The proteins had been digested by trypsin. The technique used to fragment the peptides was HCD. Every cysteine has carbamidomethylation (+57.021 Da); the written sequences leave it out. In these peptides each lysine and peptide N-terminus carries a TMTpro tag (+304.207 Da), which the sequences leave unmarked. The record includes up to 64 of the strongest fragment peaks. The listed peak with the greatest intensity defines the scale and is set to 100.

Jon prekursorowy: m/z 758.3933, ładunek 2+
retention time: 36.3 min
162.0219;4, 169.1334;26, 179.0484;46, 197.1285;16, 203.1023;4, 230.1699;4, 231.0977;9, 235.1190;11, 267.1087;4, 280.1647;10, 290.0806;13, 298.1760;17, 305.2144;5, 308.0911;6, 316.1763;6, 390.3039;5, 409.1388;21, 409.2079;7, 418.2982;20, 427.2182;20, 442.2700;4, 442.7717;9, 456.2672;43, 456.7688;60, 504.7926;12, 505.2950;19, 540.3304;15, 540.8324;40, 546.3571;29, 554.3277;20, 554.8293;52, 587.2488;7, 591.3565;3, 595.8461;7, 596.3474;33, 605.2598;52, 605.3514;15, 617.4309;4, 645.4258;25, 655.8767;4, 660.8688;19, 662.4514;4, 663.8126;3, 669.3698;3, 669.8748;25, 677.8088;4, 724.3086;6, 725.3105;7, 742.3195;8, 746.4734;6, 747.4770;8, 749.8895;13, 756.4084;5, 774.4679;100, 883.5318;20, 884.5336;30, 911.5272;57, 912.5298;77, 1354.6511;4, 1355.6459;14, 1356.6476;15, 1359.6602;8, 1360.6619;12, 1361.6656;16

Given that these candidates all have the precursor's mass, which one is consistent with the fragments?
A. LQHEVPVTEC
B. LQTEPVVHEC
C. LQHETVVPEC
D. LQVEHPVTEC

Candidate D: LQVEHPVTEC.

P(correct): 99%
What each peak is:
774.4679 b(4)
911.5272 b(5)
605.2598 y(5)
179.0484 y(1)
456.2672 b(5)²⁺
546.3571 b(2)
169.1334 int. PV-CO
645.4258 b(3)
409.1388 y(3)
427.2182 int. PVTE
883.5318 a(5)
418.2982 b(1)
554.3277 b(7)²⁺
298.1760 int. PVT
197.1285 int. PV
290.0806 y(2)-H2O
504.7926 b(6)²⁺
235.1190 int. HP
280.1647 int. PVT-H2O
231.0977 int. TE
742.3195 y(6)
587.2488 y(5)-H2O
595.8461 b(8)-H2O²⁺
724.3086 y(6)-H2O
308.0911 y(2)
746.4734 a(4)
390.3039 a(1)
305.2144 tag ion
267.1087 int. EH
617.4309 a(3)
203.1023 int. TE-CO
669.3698 b(9)²⁺